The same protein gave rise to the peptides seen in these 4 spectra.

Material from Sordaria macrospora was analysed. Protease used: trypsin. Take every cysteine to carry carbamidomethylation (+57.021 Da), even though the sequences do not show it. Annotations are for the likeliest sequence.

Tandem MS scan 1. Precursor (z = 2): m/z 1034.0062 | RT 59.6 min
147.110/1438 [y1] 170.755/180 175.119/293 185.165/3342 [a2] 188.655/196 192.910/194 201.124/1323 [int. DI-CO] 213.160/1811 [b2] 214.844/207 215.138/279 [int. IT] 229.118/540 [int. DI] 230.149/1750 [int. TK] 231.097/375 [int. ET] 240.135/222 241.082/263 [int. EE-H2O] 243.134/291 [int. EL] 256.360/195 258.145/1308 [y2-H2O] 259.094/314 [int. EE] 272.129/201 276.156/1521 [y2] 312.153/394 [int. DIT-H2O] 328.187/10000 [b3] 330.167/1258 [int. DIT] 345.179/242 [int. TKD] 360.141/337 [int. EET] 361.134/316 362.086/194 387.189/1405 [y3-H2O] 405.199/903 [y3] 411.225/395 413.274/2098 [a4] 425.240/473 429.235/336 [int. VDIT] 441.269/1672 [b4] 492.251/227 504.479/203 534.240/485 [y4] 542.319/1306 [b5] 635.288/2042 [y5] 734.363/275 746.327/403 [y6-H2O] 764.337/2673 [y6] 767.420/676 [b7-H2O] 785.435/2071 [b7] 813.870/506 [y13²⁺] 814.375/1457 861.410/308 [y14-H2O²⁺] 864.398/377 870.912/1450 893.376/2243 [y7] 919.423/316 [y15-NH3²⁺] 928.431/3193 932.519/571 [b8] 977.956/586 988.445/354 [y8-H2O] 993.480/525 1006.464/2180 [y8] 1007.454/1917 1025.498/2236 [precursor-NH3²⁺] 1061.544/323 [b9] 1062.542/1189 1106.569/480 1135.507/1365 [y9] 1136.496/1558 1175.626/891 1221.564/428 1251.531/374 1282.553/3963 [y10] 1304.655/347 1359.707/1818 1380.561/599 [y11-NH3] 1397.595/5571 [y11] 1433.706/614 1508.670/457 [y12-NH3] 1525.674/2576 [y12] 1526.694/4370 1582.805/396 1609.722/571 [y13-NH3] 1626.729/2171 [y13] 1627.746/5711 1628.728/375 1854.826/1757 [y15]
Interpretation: LVDITKDFELEETEEEK
Certainty: 99%

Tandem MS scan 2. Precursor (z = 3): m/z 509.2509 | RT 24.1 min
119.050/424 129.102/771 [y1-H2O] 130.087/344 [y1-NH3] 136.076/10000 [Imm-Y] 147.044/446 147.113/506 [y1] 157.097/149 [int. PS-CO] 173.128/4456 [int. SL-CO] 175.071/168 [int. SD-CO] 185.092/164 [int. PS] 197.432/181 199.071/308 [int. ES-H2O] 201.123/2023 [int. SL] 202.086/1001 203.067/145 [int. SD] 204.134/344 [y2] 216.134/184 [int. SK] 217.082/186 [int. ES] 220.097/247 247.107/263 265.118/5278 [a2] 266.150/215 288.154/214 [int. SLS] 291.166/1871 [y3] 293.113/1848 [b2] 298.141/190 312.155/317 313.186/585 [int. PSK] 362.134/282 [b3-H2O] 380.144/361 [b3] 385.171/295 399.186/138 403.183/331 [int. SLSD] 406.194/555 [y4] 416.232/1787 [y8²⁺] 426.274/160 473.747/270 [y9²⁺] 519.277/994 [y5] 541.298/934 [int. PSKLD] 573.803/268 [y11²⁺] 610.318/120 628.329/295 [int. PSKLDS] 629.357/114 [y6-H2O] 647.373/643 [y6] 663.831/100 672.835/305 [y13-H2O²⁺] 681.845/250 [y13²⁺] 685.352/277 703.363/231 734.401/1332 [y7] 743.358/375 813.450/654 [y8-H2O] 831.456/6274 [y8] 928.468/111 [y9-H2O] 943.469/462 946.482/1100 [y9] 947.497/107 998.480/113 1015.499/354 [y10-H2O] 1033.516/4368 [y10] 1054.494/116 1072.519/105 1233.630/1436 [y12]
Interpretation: YESLSDPSKLDSGK
Certainty: 99%

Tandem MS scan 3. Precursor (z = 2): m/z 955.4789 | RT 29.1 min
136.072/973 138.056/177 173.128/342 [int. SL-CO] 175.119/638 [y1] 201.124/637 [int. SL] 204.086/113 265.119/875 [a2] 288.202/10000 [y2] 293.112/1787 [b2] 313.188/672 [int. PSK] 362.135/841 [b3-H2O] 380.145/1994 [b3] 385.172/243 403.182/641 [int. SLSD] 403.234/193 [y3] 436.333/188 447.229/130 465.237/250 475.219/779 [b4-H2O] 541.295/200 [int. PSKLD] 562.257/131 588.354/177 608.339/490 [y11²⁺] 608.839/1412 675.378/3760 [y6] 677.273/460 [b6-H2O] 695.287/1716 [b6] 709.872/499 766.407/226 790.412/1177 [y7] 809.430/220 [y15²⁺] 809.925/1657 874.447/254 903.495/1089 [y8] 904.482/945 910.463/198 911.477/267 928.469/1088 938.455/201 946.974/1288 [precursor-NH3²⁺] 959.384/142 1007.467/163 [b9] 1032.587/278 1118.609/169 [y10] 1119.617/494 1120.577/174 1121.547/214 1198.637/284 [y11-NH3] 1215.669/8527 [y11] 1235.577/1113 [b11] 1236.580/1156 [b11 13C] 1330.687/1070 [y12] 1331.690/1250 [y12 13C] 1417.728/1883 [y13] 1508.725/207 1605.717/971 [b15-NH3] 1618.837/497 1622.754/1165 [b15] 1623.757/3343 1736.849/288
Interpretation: YESLSDPSKLDSGKDLR
Certainty: 99%

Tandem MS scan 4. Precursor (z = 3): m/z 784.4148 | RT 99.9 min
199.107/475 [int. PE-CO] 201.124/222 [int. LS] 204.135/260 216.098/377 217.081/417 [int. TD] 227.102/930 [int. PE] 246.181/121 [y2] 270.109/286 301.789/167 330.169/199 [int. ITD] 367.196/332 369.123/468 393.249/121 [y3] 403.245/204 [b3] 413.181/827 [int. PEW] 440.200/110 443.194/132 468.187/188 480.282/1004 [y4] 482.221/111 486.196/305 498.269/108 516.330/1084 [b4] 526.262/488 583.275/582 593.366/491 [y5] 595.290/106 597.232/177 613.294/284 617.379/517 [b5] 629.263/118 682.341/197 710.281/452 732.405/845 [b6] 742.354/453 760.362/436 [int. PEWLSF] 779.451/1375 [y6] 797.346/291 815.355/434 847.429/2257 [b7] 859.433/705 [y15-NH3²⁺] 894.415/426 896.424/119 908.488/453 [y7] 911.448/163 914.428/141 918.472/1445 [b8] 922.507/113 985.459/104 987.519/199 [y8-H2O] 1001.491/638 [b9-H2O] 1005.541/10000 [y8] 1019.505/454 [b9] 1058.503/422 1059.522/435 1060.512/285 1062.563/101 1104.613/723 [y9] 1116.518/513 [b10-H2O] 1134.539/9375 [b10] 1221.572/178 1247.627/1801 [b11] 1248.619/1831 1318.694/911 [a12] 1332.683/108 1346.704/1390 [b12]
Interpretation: RVFITDDATDLVPEWLSFVK
Certainty: 99%

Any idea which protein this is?
Histidine kinase/HSP90-like ATPase domain-containing protein (SMACR_04445, A0A8S8ZWW4).

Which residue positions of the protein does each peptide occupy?
YESLSDPSKLDSGK (48-61), YESLSDPSKLDSGKDLR (48-64), RVFITDDATDLVPEWLSFVK (346-365), LVDITKDFELEETEEEK (520-536).

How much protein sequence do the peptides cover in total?
The protein has 708 residues and they cover 54 of them (8%).